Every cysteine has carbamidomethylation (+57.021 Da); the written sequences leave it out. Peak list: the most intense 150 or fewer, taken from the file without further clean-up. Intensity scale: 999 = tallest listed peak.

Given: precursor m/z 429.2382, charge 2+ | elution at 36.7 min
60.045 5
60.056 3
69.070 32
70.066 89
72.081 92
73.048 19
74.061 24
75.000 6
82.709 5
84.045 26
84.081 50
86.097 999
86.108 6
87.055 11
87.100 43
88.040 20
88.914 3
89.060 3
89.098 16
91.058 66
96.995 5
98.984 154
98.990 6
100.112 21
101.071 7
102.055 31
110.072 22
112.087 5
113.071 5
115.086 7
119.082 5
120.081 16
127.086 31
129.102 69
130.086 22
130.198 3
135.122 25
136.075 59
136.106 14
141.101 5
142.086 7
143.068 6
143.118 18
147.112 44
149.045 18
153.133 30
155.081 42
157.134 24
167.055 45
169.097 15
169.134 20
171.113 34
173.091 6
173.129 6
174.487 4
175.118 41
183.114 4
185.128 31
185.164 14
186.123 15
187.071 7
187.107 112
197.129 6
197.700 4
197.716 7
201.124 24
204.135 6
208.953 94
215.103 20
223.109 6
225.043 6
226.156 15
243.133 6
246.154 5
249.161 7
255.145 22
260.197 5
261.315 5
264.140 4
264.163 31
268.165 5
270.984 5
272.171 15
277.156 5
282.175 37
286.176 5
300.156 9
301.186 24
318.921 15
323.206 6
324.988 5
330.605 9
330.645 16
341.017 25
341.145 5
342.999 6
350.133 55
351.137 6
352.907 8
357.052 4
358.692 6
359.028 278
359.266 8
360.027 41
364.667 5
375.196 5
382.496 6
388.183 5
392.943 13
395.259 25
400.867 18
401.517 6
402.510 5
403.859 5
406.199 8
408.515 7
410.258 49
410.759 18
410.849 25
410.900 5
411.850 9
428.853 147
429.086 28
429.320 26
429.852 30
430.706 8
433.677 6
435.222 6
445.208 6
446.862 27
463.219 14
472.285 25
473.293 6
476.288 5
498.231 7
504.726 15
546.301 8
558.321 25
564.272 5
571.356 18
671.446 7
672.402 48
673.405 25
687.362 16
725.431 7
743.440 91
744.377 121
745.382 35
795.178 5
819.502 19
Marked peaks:
imm(E-H2O)	84.045
imm(L/I)	86.097
imm(L/I) M+1	87.100
imm(E)	102.055
y1-H2O	135.122
imm(Y)	136.075
y1-NH3	136.106
a2	143.118
y1	153.133
b2	171.113
y2-H2O	264.163
y2	282.175
b3	300.156
int. GEY	350.133
int. GEY M+1	351.137
int. EYL-H2O	388.183
y3	395.259
int. EYL	406.199
a4	435.222
b4-H2O	445.208
b4	463.219
y4	558.321
y5	687.362
Suggested sequence: IGEYLEK[Label:13C(6)]
How sure: strong, 95%
Other candidates: none
PTMs: a heavy SILAC label on K7
Elemental formula: C33[13C]6H62N8O13
Intensity explained: 34%
Cleavages seen: 5 of 6
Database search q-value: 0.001
Protein match: Cullin-associated NEDD8-dissociated protein 1 (Cand1, Q6ZQ38)
Taxon: Mus musculus
Stretches of unproven order: I1-G2

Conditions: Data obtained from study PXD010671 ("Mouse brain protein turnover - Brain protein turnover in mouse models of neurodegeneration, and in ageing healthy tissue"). The sample was prepared from Mus musculus. The study combines metabolic labelling of live mice with heavy lysine (K6) and proteomic profiling to measure protein turnover and abundance in brain and spinal cord. Mouse models of neurodegeneration (TgCRND8, App NL-F knockin, SOD1-G93A) at presymptomatic and symptomatic ages are compared with age-matched wild-type mice, and ageing wild-type mice are also compared. The sample: medium: heavy lysine (13C6-lysine) diet. Enzymatic digestion was performed using trypsin. Fragment spectra were generated by HCD and measured on Q Exactive.